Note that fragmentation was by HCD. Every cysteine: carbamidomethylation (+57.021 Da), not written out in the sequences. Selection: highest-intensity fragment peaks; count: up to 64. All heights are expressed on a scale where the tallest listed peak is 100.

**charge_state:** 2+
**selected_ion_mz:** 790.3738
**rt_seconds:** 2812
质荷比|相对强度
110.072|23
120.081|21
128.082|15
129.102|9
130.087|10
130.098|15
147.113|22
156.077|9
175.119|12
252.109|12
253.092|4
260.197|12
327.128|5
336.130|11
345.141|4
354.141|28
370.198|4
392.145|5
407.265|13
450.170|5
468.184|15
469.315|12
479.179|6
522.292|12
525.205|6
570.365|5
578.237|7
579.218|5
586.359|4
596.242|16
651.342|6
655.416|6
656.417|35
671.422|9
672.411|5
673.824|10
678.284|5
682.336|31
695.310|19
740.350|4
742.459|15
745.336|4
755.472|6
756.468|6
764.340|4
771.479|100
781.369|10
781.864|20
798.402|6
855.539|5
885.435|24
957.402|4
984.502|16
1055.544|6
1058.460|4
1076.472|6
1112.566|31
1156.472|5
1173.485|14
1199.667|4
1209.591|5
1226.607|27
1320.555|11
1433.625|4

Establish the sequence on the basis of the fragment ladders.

The precursor m/z of 790.3738 at charge 2+ translates to a neutral mass of 1578.733 Da.

y series, read from the C-terminus, beginning at water plus a proton (19.018):
y1 147.113: +128.095 = K
y2 260.197: +113.084 = L/I
y3 407.265: +147.068 = F
y4 522.292: +115.027 = D
y6 798.402: +276.110 = perhaps E + F (order unknown)
y7 885.435: +87.033 = S
y8 984.502: +99.067 = V
y9 1055.544: +71.042 = A
y10 1112.566: +57.022 = G
y11 1226.607: +114.041 = N
Between the last y ion and the whole peptide (MH+): 353.13 = a stretch of undetermined residues

Stepping through the b ions from the N-terminus, beginning from a proton (1.007):
b? 354.141: +353.134 = a stretch of undetermined residues
b? 468.184: +114.043 = N
b? 525.205: +57.021 = G
b? 596.242: +71.037 = A
b? 695.310: +99.068 = V
b? 1058.460: +363.150 = a stretch of undetermined residues
b? 1173.485: +115.025 = D
b? 1320.555: +147.070 = F
b? 1433.625: +113.070 = L/I
MH+ minus water minus the last b ion: 128.10 = K

So far the sequence reads [353.134 Da]NGAVS[276.110 Da]DFLK, with masses in place of the unread parts. Any L could be I.

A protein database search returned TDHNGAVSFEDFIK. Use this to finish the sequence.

353.134: TDH, 353.134 by calculation
276.110: FE, 276.111 by calculation
The whole peptide comes to 1578.731 Da, against 1578.733 measured.

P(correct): 99%
Explained peaks: 147.113 is y1, 260.197 is y2, 407.265 is y3, 522.292 is y4, 798.402 is y6, 885.435 is y7, 984.502 is y8, 1055.544 is y9, 1112.566 is y10, 1226.607 is y11, 682.336 is y12^2, 354.141 is b3, 468.184 is b4, 525.205 is b5, 596.242 is b6, 695.310 is b7, 1058.460 is b10, 1173.485 is b11, 1320.555 is b12, 1433.625 is b13, 129.102 is y1-H2O, 130.087 is y1-NH3, 673.824 is y12-NH3^2, 336.130 is b3-H2O, 450.170 is b4-H2O, 578.237 is b6-H2O, 579.218 is b6-NH3, 678.284 is b7-NH3, 764.340 is b8-H2O, 781.369 is parent-H2O^2, 781.864 is parent-NH3^2, 252.109 is internal HN, 253.092 is internal DH, 392.145 is internal FED, 479.179 is internal SFED, 110.072 is imm(H), 120.081 is imm(F)